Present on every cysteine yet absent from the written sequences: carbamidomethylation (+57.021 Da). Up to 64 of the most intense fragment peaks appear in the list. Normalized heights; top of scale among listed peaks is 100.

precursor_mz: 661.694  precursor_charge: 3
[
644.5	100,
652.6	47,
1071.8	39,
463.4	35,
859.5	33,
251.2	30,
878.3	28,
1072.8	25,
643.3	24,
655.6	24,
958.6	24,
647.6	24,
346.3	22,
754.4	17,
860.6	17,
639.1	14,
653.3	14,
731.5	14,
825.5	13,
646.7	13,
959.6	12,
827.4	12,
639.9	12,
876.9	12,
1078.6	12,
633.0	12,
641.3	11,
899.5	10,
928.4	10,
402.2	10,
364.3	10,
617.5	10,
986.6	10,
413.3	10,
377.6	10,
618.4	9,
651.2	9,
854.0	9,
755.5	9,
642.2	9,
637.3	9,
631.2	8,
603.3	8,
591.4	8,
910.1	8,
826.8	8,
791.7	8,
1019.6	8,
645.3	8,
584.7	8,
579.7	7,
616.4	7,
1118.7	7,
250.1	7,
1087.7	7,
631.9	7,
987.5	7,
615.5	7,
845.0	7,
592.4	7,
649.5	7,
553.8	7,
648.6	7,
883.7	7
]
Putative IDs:
1. RAGVTGIVAATSGSHTDALAK	99%
Elemental formula: C83H143N27O29 | Matched intensity: 14% | Bonds covered: 8 of 20 | Neutral mass: 1982.060 Da | Stretches of unproven order: R1-V8, G13-D17, A20-K21
Peak assignments: y4 = 402.2, b9 2+ = 413.3, y12 2+ = 579.7, b7-H2O = 637.3, b8 = 754.4, b17 2+ or y17-H2O 2+ = 791.7, b9 = 825.5, b18 2+ = 826.8, b19 2+ = 883.7, y9 = 899.5, b20-H2O 2+ = 910.1, y10 = 986.6, y10 13C = 987.5, y11 = 1087.7

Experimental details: organism=Cutibacterium granulosum DSM 20700. Peptides were generated by digestion with trypsin. The instrument in this experiment was Orbitrap Fusion Lumos; ions were fragmented by CID. Fragment m/z values are accurate only to about 0.5.